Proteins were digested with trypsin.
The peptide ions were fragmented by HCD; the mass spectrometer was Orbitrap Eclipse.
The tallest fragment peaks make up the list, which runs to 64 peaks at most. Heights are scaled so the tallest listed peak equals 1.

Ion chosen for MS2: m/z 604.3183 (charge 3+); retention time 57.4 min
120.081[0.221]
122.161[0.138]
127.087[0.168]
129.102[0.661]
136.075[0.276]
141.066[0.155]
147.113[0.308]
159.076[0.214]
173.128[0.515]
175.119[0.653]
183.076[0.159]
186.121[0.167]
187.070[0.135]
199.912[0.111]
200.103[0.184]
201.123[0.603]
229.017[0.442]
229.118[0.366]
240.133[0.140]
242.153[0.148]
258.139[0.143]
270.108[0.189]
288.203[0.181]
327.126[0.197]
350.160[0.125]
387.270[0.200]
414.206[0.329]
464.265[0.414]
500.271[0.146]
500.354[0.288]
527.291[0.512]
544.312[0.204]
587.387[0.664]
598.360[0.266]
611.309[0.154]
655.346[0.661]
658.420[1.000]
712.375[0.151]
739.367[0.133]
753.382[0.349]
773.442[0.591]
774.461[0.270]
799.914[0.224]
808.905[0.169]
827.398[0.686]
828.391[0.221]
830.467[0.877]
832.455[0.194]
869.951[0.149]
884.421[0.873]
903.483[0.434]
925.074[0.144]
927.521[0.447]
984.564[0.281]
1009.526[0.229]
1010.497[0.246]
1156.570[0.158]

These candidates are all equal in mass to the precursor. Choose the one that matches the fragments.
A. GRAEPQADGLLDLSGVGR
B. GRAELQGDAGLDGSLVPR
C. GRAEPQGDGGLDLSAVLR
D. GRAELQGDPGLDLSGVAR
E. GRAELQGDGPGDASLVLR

Candidate E, GRAELQGDGPGDASLVLR.

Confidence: high
Interpreted peaks:
  658.420 y6
  830.467 y8
  884.421 b9
  827.398 b8
  587.387 y5
  655.346 b6
  175.119 y1
  201.123 internal-SL
  773.442 y7
  173.128 internal-SL-CO
  527.291 b5
  927.521 y9
  464.265 y9^2+
  414.206 b4
  500.354 y4
  159.076 internal-AS
  387.270 y3
  327.126 internal-GDGP
  270.108 internal-DGP
  288.203 y2
  141.066 internal-AS-H2O
  712.375 b7
  187.070 internal-DA